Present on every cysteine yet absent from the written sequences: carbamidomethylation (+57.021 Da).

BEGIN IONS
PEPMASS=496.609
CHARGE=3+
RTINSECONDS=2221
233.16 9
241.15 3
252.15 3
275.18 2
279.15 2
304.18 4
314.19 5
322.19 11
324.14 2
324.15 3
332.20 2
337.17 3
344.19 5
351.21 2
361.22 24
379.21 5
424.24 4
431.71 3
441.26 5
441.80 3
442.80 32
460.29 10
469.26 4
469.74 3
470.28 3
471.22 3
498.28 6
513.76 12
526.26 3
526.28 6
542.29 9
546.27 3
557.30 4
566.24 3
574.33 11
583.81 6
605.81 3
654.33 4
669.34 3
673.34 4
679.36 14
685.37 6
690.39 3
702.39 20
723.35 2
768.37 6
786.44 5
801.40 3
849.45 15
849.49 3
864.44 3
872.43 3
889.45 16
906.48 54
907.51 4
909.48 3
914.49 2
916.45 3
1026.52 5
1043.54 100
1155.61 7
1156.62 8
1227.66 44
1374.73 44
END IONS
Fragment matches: 361.22 is y3, 460.29 is y4, 574.33 is y5, 702.39 is y6, 849.45 is y7, 906.48 is y8, 1043.54 is y9, 1156.62 is y10, 1227.66 is y11, 1374.73 is y12, 332.20 is b3, 786.44 is b7, 914.49 is b8, 344.19 is y3-NH3, 557.30 is y5-NH3, 279.15 is y5-NH3^2+, 685.37 is y6-NH3, 889.45 is y8-NH3, 1026.52 is y9-NH3, 513.76 is y9-NH3^2+, 605.81 is y11-NH3^2+, 679.36 is y12-NH3^2+, 314.19 is b3-H2O, 233.16 is a2, 322.19 is int. ALH, 379.21 is int. ALHG, 469.26 is int. FALH
Interpretation: LFALHGFQNVSVR
P(correct): 99%
Modifications: none
Elemental formula: C69H106N20O17
Source protein: TetR-family transcriptional regulator (CCNA_02161, A0A0H3C9Q1)
Order not shown by the fragments: S11-R13

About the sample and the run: Species: Caulobacter vibrioides NA1000. The digest was prepared with trypsin. Instrument = timsTOF Pro.